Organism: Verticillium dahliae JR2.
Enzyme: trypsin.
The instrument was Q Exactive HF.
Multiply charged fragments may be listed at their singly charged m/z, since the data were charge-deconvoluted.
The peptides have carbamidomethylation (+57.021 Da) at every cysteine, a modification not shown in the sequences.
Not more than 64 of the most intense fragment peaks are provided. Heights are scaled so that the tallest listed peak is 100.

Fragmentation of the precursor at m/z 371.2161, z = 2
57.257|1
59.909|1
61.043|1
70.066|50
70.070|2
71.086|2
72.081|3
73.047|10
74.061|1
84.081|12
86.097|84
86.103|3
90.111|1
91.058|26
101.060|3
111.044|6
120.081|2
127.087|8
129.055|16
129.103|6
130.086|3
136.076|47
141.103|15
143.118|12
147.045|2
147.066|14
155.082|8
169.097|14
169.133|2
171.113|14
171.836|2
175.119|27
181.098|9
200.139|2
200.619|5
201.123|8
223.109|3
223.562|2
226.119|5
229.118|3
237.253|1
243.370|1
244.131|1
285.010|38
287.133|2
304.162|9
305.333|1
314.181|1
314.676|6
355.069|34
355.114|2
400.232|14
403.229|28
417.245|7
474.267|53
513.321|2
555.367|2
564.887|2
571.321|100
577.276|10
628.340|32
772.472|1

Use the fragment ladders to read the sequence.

In neutral form, the 2+ precursor at m/z 371.2161 has a mass of 740.418 Da.

y ladder (C-terminus first), start = water + proton (19.018):
y1 175.119: +156.101 = R
y2 304.162: +129.043 = E
y3 403.229: +99.067 = V
y4 474.267: +71.038 = A
y5 571.321: +97.054 = P
y6 628.340: +57.019 = G
MH+ minus the last y ion: 113.08 = L/I

Peptide matched to the spectrum: LGPAVER, computed mass 740.418 Da. Telling L from I takes more than these masses.

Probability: 99%
Identified fragments: 175.119 is y1, 304.162 is y2, 403.229 is y3, 474.267 is y4, 571.321 is y5, 628.340 is y6, 314.676 is y6^2+, 171.113 is b2, 287.133 is y2-NH3, 143.118 is a2, 127.087 is internal-GP-CO, 141.103 is internal-PA-CO, 155.082 is internal-GP, 169.097 is internal-PA, 201.123 is internal-VE-CO, 226.119 is internal-GPA, 229.118 is internal-VE, 70.066 is P immonium, 72.081 is V immonium, 86.097 is L/I immonium